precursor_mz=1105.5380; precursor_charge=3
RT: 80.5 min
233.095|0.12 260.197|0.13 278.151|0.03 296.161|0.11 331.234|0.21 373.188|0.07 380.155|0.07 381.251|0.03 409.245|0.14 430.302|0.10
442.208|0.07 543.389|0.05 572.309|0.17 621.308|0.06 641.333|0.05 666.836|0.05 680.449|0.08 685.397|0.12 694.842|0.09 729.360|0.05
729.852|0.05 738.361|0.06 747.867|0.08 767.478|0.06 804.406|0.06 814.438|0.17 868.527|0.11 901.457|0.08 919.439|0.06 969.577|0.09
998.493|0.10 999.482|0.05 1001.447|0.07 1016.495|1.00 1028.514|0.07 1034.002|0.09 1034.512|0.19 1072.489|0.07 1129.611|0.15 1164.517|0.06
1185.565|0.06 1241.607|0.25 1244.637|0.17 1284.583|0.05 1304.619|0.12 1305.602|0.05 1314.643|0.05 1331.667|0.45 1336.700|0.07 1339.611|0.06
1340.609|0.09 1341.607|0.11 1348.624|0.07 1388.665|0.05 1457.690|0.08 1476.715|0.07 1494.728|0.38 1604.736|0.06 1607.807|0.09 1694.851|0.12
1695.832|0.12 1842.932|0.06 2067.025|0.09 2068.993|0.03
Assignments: [(1331.67, "y12"), (1494.73, "y13"), (331.23, "y3"), (1034.51, "y18 2+ M+1"), (572.31, "PPTIY internal"), (1244.64, "y11"), (1129.61, "y10"), (409.25, "PPTI internal"), (260.20, "y2"), (1694.85, "y15"), (685.40, "PPTIYL internal"), (233.10, "b2"), (868.53, "y8"), (296.16, "PPT internal"), (430.30, "y4"), (1034.00, "y18 2+"), (969.58, "y9"), (1607.81, "y14"), (2067.03, "y18"), (680.45, "y6"), (747.87, "y13 2+"), (1028.51, "b9-H2O"), (1476.72, "y13-H2O"), (373.19, "PQF internal"), (767.48, "y7"), (804.41, "b7"), (543.39, "y5"), (641.33, "b6"), (1314.64, "y12-NH3"), (278.15, "PPT-H2O internal")]
Best candidate: TMPPTIYLESDPQFSLYSDC(cam)TTSHLVALK
Confidence in the match: very strong
Mods: carbamidomethylation on C20
Precursor error: +1.1 ppm
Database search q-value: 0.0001
Neutral mass: 3313.592 Da
Residues whose order the peaks leave open: T1-M2, P3-I6, L8-D11, P12-F14, L28-K29

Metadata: Taxonomy: Dreissena polymorpha. The study looks for immune proteins of the zebra mussel Dreissena polymorpha by exposing pooled hemolymph ex vivo for 4 h to the protozoan Cryptosporidium parvum or to RNA poly I:C (a virus mimic), against unexposed controls. Hemocytes and plasma were analysed separately by label-free shotgun proteomics, with five replicates per condition and compartment. The proteins underwent trypsin digestion. Instrument = Q Exactive HF.